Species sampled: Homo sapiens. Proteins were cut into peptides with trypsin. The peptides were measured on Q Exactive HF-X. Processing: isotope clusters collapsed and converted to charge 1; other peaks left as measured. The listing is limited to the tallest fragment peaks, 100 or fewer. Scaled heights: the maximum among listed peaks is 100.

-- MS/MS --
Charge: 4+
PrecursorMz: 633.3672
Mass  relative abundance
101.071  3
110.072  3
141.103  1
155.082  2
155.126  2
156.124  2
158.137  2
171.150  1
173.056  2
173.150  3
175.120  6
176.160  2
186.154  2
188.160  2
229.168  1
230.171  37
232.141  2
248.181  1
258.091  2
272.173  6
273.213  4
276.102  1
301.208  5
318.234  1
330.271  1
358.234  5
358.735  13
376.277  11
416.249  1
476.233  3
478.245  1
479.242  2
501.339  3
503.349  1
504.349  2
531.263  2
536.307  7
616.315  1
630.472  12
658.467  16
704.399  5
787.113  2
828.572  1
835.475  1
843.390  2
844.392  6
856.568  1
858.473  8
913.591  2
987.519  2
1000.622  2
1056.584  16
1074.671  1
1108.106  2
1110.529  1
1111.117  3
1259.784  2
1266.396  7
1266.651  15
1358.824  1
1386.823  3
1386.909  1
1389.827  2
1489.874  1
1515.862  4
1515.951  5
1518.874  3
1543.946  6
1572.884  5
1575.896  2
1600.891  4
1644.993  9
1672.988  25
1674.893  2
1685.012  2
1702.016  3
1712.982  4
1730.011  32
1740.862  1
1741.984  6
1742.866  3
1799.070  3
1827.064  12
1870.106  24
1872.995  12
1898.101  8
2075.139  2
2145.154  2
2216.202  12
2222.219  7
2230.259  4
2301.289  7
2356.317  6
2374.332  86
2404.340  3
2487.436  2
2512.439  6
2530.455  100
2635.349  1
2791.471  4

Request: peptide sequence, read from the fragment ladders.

Precursor at m/z 633.3672 and 4+, hence neutral mass 2529.440 Da.

The y series goes from the C-terminus, and its starting value is water plus a proton (19.018):
y1 376.277: +357.259 = K(+229.16)
y2 536.307: +160.030 = C(+57.02)
y4 704.399: +168.092 = tentatively A + P, order unknown
y6 858.473: +154.074 = tentatively G + P, order unknown
y7 987.519: +129.046 = E
y? 1674.893: +687.374 = an unresolved gap
y? 1872.995: +198.102 = tentatively P + T, order unknown
y? 2230.259: +357.264 = K(+229.16)
Spacing between the final y ion and MH+: 300.19 = A with the terminal +229.16

b series, N-terminal end first, starting from the mass of a proton (1.007):
b1 301.208: +300.201 = A with the terminal +229.16
b2 658.467: +357.259 = K(+229.16)
b4 856.568: +198.101 = tentatively P + T, order unknown
b5 913.591: +57.023 = G
b6 1000.622: +87.031 = S
b? 1543.946: +543.324 = tentatively K(+229.16) + W, order unknown
b? 1672.988: +129.042 = E
b? 1730.011: +57.023 = G
b? 1827.064: +97.053 = P
b? 1898.101: +71.037 = A
Step from the final b ion to the whole peptide (MH+ - H2O): 614.34 = an unresolved gap

Across the two ladders, b 1898.101 to the complement of y 536.307: 97.05 = P

Putting the steps together: [TMT6plex]-AK[TMT6plex][gap 198.101]GS[gap 543.324]EGPAPC[Carbamidomethyl]K[TMT6plex]. This is not a full sequence.

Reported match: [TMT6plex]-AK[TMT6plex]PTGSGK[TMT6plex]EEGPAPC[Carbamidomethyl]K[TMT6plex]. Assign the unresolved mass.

PT accounts for the 198.101 gap (calc. 198.100).
GK[TMT6plex]E accounts for the 543.324 gap (calc. 543.322).
Total: 2529.440 Da calculated, 2529.440 Da from the precursor.

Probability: 0.99
Annotation: 2530.46 (prec+) | 230.17 (tag ion) | 1730.01 (b11+) | 1672.99 (b10+) | 1870.11 (a13+) | 658.47 (b2+) | 630.47 (a2+) | 1827.06 (b12+) | 1873.00 (y14+) | 376.28 (y1+) | 1644.99 (a10+) | 1898.10 (b13+) | 858.47 (y6+) | 536.31 (y2+) | 1543.95 (b9+) | 1515.95 (a9+) | 301.21 (b1+) | 704.40 (y4+) | 1712.98 (b11-NH3+) | 2230.26 (y15+) | 273.21 (a1+) | 1799.07 (a12+) | 1702.02 (a11+) | 987.52 (y7+) | 1674.89 (y12+) | 1000.62 (b6+) | 913.59 (b5+) | 828.57 (a4+) | 856.57 (b4+)